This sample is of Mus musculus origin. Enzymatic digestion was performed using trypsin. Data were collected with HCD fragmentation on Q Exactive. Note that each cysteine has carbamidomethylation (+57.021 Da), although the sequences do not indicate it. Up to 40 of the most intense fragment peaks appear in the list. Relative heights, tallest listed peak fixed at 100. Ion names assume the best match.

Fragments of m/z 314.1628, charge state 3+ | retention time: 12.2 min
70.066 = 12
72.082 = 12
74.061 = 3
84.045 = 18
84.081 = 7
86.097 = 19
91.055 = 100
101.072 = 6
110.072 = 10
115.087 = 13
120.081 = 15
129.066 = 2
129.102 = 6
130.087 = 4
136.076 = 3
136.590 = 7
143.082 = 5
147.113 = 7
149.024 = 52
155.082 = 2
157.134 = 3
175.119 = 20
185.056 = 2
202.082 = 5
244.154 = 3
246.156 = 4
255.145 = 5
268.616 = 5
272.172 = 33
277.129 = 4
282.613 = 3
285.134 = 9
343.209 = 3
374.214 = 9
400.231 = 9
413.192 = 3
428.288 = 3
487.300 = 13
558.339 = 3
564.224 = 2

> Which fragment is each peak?
y1 at 175.119 | y2 at 272.172 | y2++ at 136.590 | y3 at 343.209 | y4 at 400.231 | b2 at 285.134 | b3 at 413.192 | y2-NH3 at 255.145 | imm P at 70.066 | imm Q-NH3 at 84.045 | imm Q at 101.072 | imm H at 110.072 | imm F at 120.081

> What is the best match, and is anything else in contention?
FHQQGAPR (confidence 99%)

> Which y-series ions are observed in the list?
y1, y2, y3 and y4.